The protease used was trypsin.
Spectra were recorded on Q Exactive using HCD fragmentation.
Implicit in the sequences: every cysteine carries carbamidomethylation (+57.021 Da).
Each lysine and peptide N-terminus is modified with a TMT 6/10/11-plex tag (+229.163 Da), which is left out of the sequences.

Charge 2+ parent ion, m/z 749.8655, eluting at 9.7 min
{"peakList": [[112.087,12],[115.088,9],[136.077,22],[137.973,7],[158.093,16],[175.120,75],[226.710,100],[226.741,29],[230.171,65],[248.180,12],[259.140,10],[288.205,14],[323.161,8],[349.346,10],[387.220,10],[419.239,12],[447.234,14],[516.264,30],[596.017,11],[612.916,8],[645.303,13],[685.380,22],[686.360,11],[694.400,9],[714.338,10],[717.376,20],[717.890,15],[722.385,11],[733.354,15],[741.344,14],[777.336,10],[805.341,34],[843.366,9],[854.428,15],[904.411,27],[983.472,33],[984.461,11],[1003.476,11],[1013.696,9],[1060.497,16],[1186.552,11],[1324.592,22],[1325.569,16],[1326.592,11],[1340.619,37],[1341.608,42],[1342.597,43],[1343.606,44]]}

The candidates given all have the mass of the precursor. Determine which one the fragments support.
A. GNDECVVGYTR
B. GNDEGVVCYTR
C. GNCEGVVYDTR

A.

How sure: 0.99
Interpreted peaks:
immonium R-NH3 112.087
immonium Y 136.077
y1-NH3 158.093
y1 175.120
cleaved tag 230.171
y2-NH3 259.140
b3 516.264
b4 645.303
y6 694.400
p-NH3++ 741.344
a5 777.336
b5 805.341
y7 854.428
b6 904.411
y8 983.472
y8 iso1 984.461
b7 1003.476
b8 1060.497
b10 1324.592